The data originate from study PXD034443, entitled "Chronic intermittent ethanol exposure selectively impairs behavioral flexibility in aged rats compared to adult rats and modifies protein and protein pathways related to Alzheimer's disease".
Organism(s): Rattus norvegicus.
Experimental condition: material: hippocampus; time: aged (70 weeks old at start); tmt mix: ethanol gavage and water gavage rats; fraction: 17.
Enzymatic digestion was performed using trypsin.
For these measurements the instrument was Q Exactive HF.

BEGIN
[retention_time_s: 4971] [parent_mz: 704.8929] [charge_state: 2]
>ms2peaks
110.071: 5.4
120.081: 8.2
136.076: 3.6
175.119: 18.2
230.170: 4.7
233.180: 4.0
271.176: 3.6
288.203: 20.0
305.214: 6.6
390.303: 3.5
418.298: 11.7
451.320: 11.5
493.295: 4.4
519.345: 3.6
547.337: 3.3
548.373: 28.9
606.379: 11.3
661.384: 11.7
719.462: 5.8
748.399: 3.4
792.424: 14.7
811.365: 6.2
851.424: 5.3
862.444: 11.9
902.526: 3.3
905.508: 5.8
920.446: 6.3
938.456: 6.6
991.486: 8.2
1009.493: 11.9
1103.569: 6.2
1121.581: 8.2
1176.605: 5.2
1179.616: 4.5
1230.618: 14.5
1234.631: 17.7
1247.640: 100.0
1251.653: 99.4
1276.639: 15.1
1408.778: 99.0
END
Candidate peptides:
- (tmtpro)-LENMLSELR, almost certain, 99%
Elemental formula: C54[13C]7H106N14[15N]2O19S; Calculated mass: 1407.7716 Da; Error: -0.3 ppm; Bond coverage: 7 of 8; Neutral mass: 1407.771 Da; Residues the ladder does not order: S6-E7
Labelled peaks: y1 at 175.119 | y2 at 288.203 | y6 at 748.399 | y7 at 862.444 | y8 at 991.486 | b1 at 418.298 | b2 at 547.337 | b3 at 661.384 | b4 at 792.424 | b5 at 905.508 | b7 at 1121.581 | y2-NH3 at 271.176 | b7-H2O at 1103.569 | a1 at 390.303 | a2 at 519.345 | p at 1408.778 | tag ion at 305.214